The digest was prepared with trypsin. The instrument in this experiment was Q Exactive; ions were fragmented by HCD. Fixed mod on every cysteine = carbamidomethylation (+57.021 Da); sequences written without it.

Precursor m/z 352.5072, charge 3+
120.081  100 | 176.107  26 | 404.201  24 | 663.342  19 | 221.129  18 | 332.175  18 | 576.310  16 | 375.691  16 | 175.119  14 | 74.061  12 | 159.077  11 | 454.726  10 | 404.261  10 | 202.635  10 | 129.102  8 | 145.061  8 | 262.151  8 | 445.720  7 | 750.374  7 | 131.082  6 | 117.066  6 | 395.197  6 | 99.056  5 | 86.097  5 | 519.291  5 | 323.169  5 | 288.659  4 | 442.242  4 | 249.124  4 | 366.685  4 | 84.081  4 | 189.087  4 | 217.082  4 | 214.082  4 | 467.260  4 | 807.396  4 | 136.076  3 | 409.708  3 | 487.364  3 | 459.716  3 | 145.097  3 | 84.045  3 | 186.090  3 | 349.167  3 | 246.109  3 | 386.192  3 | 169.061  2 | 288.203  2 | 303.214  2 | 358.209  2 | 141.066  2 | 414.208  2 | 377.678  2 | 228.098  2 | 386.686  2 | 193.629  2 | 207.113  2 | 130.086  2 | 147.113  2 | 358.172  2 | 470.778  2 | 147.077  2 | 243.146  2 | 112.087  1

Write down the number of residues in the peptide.
The peptide has 10 residues.

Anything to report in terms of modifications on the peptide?
Nope.

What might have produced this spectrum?
FTGSSGDTKR
Chance of being right: 0.90
Other possibilities: none in contention

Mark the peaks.
- 74.061: immonium T
- 84.081: immonium K-NH3
- 112.087: immonium R-NH3
- 117.066: int GS-CO
- 120.081: immonium F
- 131.082: int TG-CO
- 141.066: int TG-H2O
- 145.061: int GS
- 159.077: int TG
- 175.119: y1+
- 189.087: int DT-CO
- 193.629: y3-H2O++
- 202.635: y3++
- 217.082: int DT
- 221.129: a2+
- 228.098: int TGS-H2O
- 246.109: int TGS
- 249.124: b2+
- 288.659: y5++
- 303.214: y2+
- 323.169: y6-H2O++
- 332.175: y6++
- 366.685: y7-H2O++
- 375.691: y7++
- 395.197: y8-H2O++
- 404.201: y8++
- 404.261: y3+
- 445.720: y9-H2O++
- 454.726: y9++
- 519.291: y4+
- 576.310: y5+
- 663.342: y6+
- 750.374: y7+
- 807.396: y8+

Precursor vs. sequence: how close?
Referenced to the computed m/z of 352.5087, the error is -4.3 ppm.

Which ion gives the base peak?
m/z 120.081 is assigned as immonium F, that is, the immonium ion of phenylalanine.

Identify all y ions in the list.
y1, y2, y3, y4, y5, y6, y7, y8 and y9.